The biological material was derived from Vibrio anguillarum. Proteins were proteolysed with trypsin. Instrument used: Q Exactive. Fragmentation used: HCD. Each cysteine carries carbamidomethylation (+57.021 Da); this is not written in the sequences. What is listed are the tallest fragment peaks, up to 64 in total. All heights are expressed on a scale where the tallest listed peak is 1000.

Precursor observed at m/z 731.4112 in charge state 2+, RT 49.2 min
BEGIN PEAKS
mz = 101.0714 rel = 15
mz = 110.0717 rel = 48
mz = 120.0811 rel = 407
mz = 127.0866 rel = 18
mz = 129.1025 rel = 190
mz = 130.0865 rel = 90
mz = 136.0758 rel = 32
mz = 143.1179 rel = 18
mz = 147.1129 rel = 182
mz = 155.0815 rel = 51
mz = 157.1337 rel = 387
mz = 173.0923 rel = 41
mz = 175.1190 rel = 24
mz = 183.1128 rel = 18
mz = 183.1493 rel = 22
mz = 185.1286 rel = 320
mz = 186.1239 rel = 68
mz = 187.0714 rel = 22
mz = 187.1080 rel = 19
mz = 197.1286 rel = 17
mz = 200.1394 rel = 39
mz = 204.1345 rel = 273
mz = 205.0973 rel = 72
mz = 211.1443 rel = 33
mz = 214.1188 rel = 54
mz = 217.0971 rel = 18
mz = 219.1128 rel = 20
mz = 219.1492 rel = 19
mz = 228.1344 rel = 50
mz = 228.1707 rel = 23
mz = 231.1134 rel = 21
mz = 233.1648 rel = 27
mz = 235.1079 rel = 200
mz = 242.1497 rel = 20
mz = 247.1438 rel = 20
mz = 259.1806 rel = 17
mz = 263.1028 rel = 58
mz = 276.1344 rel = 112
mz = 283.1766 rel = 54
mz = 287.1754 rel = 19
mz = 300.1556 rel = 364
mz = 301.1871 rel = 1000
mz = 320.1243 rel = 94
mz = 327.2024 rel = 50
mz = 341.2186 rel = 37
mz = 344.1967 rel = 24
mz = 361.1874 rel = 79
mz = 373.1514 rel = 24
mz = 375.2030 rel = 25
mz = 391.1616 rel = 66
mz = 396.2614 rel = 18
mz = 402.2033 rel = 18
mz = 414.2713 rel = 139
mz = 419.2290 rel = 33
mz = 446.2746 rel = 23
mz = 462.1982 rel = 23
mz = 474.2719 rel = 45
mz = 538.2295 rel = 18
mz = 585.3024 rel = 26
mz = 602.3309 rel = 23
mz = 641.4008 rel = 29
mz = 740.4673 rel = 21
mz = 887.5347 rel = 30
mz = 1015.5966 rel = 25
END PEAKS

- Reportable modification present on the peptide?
  None.

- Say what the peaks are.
  147.1129 y1, 204.1345 y2, 301.1871 y3, 414.2713 y4, 641.4008 y6, 740.4673 y7, 887.5347 y8, 1015.5966 y10, 185.1286 b2, 300.1556 b3, 129.1025 y1-18, 130.0865 y1-17, 186.1239 y2-18, 187.1080 y2-17, 283.1766 y3-18, 396.2614 y4-18, 157.1337 a2, 127.0866 int(PG-28), 155.0815 int(PG), 183.1493 int(LP-28), 187.0714 int(AD), 200.1394 int(NI-28), 205.0973 int(FG), 211.1443 int(LP), 214.1188 int(VN), 219.1128 int(AF), 219.1492 int(FV-28), 228.1344 int(NI), 235.1079 int(DF-28), 247.1438 int(FV), 263.1028 int(DF), 276.1344 int(FGA), 320.1243 int(DFG), 327.2024 int(VNI), 341.2186 int(NIL), 361.1874 int(FVN), 375.2030 int(GAFV), 391.1616 int(ADFG), 474.2719 int(FVNI), 120.0811 imm F

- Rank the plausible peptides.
  LADFGAFVNILPGK
Certainty: confident, 99%
Other contenders: none close

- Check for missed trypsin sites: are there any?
  No, none.